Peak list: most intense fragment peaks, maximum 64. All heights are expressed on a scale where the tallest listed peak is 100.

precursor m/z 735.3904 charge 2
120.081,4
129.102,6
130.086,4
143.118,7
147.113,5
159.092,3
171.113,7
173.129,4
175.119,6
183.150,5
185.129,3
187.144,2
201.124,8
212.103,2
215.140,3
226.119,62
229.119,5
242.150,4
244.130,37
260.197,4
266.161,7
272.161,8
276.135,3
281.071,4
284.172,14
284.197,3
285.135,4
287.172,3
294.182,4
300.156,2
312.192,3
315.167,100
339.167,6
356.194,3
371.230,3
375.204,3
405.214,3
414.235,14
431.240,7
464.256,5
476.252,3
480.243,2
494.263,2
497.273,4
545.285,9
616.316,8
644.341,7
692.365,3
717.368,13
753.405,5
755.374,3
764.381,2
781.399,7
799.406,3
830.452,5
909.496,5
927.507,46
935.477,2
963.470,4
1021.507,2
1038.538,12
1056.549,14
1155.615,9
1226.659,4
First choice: (+43.01)-SLAVEPLTANFHK
Confidence: high
Theoretical neutral mass: 1468.7674 Da
Share of listed intensity explained: 82%
Bond coverage: 11 of 12
From protein: Gamma-glutamyl hydrolase (GGH, Q92820)
Residues: 184-196
Taxon: Homo sapiens
Measured neutral mass: 1468.766 Da
Residues whose order the peaks leave open: S1-L2
Peak labels: 120.08 [F immonium], 129.10 [y1-H2O], 130.09 [y1-NH3], 143.12 [internal-AV-CO], 147.11 [y1], 171.11 [internal-AV], 185.13 [internal-LA], 187.14 [internal-LT-CO], 201.12 [internal-VE-CO], 215.14 [internal-LT], 226.12 [b2-H2O], 229.12 [internal-VE], 244.13 [b2], 266.16 [y2-H2O], 284.17 [y2], 284.20 [internal-LAV], 285.14 [internal-FH], 287.17 [a3], 294.18 [internal-PLT-H2O], 300.16 [internal-AVE], 312.19 [internal-PLT], 315.17 [b3], 414.24 [b4], 431.24 [y3], 464.26 [y8²⁺], 497.27 [internal-PLTAN], 545.29 [y4], 616.32 [y5], 644.34 [internal-PLTANF], 717.37 [y6], 830.45 [y7], 909.50 [y8-H2O], 927.51 [y8], 1038.54 [y9-H2O], 1056.55 [y9], 1155.62 [y10], 1226.66 [y11]

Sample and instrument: Species of origin: Homo sapiens. Recorded for this sample: clinical group: histologically normal; time: adult; material: monocytes; extract: basic reversed-phase peptide fractionation; method: basic reversed-phase fractionation, LTQ Orbitrap Elite; fraction: 25. How were the ions fragmented? By HCD.